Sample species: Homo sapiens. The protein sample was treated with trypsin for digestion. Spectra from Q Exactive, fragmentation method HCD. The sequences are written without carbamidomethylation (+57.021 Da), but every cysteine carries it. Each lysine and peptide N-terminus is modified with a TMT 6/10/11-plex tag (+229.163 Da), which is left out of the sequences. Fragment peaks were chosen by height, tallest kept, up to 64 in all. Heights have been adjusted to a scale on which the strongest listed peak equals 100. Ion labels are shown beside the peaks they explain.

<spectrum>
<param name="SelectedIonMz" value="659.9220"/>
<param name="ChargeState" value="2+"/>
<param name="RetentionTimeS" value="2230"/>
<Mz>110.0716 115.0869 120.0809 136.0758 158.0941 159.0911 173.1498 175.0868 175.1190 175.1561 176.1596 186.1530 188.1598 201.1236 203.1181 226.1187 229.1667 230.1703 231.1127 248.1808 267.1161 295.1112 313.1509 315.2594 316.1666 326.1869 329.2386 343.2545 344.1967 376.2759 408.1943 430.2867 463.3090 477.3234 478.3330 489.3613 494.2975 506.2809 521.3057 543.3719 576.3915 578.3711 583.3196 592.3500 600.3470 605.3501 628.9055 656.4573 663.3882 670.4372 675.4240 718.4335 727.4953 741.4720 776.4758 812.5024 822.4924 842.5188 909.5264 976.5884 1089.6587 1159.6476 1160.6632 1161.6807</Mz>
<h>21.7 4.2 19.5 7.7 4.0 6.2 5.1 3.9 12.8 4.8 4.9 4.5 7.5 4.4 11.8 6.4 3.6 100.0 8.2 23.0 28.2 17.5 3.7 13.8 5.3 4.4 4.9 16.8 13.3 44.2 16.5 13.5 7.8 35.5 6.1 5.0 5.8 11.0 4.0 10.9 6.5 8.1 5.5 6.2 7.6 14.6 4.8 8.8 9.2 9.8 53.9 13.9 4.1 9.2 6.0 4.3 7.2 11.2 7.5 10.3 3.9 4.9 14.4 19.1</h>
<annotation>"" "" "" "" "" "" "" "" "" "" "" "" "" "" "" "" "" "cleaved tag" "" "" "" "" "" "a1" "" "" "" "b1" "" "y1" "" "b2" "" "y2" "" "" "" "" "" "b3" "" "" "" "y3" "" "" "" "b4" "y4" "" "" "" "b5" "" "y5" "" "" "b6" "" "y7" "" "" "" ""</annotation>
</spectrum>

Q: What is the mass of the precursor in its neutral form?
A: Result 1317.829 Da; calc: (m/z − 1.00728) × 2.

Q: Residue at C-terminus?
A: K = lysine.

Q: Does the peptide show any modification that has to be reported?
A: The answer is no.

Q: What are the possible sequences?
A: {"ISLLADTK": 0.99}

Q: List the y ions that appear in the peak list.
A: y1, y2, y3, y4, y5 and y7.